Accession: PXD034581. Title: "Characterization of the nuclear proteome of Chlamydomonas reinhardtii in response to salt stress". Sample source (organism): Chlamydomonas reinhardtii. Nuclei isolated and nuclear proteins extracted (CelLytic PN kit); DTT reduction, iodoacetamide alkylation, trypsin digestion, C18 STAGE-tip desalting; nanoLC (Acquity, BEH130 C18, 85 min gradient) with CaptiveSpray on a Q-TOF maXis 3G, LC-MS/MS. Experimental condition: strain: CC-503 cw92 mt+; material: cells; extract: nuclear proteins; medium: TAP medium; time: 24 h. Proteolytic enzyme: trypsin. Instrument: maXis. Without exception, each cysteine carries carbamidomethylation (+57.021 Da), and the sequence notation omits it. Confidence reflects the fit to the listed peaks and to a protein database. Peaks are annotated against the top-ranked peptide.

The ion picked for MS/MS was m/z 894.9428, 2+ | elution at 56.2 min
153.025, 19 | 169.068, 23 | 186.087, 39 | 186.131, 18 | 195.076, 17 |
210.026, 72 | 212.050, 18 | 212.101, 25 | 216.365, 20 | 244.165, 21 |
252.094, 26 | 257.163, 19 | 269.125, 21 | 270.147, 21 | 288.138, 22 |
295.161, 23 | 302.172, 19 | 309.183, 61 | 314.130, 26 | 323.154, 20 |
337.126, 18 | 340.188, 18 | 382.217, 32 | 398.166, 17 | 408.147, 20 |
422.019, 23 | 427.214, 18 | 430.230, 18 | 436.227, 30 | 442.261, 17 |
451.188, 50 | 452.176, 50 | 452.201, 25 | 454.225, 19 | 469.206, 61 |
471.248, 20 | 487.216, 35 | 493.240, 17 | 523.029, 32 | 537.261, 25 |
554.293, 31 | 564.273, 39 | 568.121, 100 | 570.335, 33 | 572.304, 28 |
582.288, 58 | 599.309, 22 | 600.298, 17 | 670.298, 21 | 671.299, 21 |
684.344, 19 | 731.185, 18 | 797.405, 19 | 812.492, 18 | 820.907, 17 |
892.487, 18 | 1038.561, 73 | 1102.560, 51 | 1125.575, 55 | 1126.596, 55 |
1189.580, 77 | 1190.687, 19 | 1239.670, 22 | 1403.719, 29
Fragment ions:
mz,ion
1189.580,y10
1038.561,y9-64
469.206,b5-18
582.288,b6-18
1102.560,y9
487.216,b5
570.335,y5-64
1403.719,y12
572.304,a6
670.298,b7-17
600.298,b6
Top hit: EAGQTISPELEQLAM[Oxidation]R
Certainty: highly likely
Mods: oxidation on M15
Formula: C74H125N21O28S
Theoretical neutral mass: 1787.8724 Da
Explained intensity: 25%
Protein match: RNA helicase (CHLRE_01g021600v5, A0A2K3E652)
Protein positions: 493-508
Residues the ladder does not order: E1-Q4, P8-R16